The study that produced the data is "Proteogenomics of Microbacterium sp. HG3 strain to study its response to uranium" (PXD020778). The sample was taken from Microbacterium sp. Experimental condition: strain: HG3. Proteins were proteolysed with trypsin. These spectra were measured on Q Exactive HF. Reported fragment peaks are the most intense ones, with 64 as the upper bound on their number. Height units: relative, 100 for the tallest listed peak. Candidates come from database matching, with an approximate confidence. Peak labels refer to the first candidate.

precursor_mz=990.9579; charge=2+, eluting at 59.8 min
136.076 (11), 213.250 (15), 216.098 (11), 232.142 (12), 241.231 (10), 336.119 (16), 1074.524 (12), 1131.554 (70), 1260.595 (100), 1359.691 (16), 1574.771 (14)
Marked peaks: 232.142 [y2], 1074.524 [y10], 1131.554 [y11], 1260.595 [y12], 1359.691 [y13], 1574.771 [y15], 336.119 [b3], 216.098 [internal-TN], 136.076 [immonium Y]
Possible peptides:
#1 GYDATNVEGGTGEWIAQGR (confidence 90%)
Chemical formula: C84H125N25O31; Calculated monoisotopic mass: 1979.8973 Da; Precursor mass error: +2.0 ppm; Bonds covered: 7 of 18; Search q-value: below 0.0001; Precursor neutral mass: 1979.901 Da; Order taken from the database: G1-D3, T5-N6, G10-Q17, G18-R19